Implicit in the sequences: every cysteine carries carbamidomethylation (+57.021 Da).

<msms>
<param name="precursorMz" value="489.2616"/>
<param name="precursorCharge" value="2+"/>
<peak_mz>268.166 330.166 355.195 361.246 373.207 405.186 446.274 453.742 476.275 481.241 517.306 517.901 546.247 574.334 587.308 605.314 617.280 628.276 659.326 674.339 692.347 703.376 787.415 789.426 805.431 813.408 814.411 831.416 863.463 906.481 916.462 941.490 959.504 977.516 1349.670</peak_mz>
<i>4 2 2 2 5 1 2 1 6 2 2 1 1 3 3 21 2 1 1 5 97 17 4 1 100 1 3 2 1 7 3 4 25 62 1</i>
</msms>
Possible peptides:
1. ATLSEDK(+86.04)K 90%
Modified residues: hydroxyisobutyrylation on K7 | Elemental formula: C41H72N10O17 | Mass error: +1.0 ppm | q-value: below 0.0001
Marked peaks: {"268.166": "b3-H2O", "330.166": "internal-DK(+86.04)", "355.195": "b4-H2O", "361.246": "y2", "373.207": "b4", "453.742": "y7(2+)", "476.275": "y3", "587.308": "y4-H2O", "605.314": "y4", "617.280": "b6", "674.339": "y5-H2O", "692.347": "y5", "787.415": "y6-H2O", "805.431": "y6", "813.408": "b7-H2O", "831.416": "b7", "906.481": "y7", "977.516": "p"}

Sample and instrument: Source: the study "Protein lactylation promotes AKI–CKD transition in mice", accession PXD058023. The sample was taken from Mus musculus. Sample details: material: kidney. The peptides come from proteins digested with trypsin. Acquired on timsTOF Pro. Fragment m/z values are singly charged equivalents where a charge could be assigned, and as recorded otherwise.